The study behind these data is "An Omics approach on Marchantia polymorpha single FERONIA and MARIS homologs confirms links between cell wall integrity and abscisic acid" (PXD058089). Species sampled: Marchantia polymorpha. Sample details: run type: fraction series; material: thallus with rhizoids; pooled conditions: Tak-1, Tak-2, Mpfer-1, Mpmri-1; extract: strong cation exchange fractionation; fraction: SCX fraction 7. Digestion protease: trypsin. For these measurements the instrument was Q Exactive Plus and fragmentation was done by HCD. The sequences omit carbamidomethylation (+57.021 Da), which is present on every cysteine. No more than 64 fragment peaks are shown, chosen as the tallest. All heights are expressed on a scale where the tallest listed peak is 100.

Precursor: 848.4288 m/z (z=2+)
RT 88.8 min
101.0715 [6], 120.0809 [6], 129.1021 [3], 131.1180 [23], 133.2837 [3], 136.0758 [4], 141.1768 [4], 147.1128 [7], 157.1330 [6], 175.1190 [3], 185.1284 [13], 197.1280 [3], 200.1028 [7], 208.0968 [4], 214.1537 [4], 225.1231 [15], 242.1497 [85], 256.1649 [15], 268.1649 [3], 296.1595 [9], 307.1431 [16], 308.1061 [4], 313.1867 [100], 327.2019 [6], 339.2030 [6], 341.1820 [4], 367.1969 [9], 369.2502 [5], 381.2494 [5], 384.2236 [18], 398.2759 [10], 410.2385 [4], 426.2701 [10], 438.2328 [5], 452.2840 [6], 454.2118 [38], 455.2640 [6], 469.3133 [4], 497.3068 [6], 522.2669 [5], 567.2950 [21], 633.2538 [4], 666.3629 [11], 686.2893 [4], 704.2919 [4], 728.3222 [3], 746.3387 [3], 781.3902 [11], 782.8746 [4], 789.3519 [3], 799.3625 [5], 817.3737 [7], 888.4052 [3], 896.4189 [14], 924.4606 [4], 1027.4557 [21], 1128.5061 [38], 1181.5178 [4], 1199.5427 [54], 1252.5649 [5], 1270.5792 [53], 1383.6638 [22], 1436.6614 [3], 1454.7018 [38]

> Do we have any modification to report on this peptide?
No, there is none to report.

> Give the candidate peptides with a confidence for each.
LQALAATMDDVIFCK (99%)

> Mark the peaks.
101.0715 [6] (imm Q), 120.0809 [6] (imm F), 129.1021 [3] (y1-H2O), 131.1180 [23] (?), 133.2837 [3] (?), 136.0758 [4] (?), 141.1768 [4] (?), 147.1128 [7] (y1), 157.1330 [6] (internal-AL-CO), 175.1190 [3] (?), 185.1284 [13] (internal-AL), 197.1280 [3] (?), 200.1028 [7] (internal-QA), 208.0968 [4] (?), 214.1537 [4] (a2), 225.1231 [15] (b2-NH3), 242.1497 [85] (b2), 256.1649 [15] (internal-ALA), 268.1649 [3] (?), 296.1595 [9] (b3-NH3), 307.1431 [16] (y2), 308.1061 [4] (internal-FC), 313.1867 [100] (b3), 327.2019 [6] (internal-ALAA), 339.2030 [6] (?), 341.1820 [4] (?), 367.1969 [9] (?), 369.2502 [5] (?), 381.2494 [5] (?), 384.2236 [18] (internal-QALA), 398.2759 [10] (a4), 410.2385 [4] (?), 426.2701 [10] (b4), 438.2328 [5] (?), 452.2840 [6] (?), 454.2118 [38] (y3), 455.2640 [6] (?), 469.3133 [4] (a5), 497.3068 [6] (b5), 522.2669 [5] (?), 567.2950 [21] (y4), 633.2538 [4] (?), 666.3629 [11] (y5), 686.2893 [4] (?), 704.2919 [4] (?), 728.3222 [3] (?), 746.3387 [3] (?), 781.3902 [11] (y6), 782.8746 [4] (y14-H2O++), 789.3519 [3] (?), 799.3625 [5] (?), 817.3737 [7] (?), 888.4052 [3] (?), 896.4189 [14] (y7), 924.4606 [4] (?), 1027.4557 [21] (y8), 1128.5061 [38] (y9), 1181.5178 [4] (?), 1199.5427 [54] (y10), 1252.5649 [5] (y11-H2O), 1270.5792 [53] (y11), 1383.6638 [22] (y12), 1436.6614 [3] (?), 1454.7018 [38] (y13)

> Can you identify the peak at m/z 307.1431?
Peak m/z 307.1431 -> y2: the last 2 residues (CK), charge 1+.